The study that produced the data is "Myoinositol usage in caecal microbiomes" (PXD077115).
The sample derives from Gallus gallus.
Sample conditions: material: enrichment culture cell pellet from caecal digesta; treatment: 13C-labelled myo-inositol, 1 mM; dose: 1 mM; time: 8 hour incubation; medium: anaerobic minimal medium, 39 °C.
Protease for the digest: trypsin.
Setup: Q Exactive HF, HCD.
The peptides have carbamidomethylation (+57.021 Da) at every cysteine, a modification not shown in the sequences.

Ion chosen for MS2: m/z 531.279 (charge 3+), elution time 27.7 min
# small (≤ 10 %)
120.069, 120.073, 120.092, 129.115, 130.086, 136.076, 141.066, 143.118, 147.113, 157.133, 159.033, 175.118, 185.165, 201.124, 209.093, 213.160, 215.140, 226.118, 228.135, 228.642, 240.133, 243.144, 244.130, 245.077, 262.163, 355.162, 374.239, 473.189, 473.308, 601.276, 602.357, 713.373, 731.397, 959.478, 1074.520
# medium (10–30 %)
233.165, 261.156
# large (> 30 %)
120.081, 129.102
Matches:
- FLEKDLDEEVLNK (confidence 99%)
Molecular formula: C71H114N16O25
Monoisotopic mass: 1590.8141 Da
Matched intensity: 85%
Bonds covered: 7 of 12
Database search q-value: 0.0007
Organism: Gallus gallus
Precursor neutral mass: 1590.815 Da
Order not fixed by the main ion series: F1-L2, E3-K4, D5-D7, L11-N12
Annotation: Imm-F = 120.081, y1-18 = 129.102, a2 = 233.165, b2 = 261.156, y1 = 147.113, y1-17 = 130.086, y3 = 374.239, y4-17^2 = 228.642, y2-17 = 244.130, y4 = 473.308, int. VL = 213.160, int. VL-28 = 185.165, y6 = 731.397, y5 = 602.357, int. DLDE = 473.189, b10-17^2 = 601.276, int. DE = 245.077, int. LN = 228.135, y9 = 1074.520, y6-18 = 713.373, b2-18 = 243.144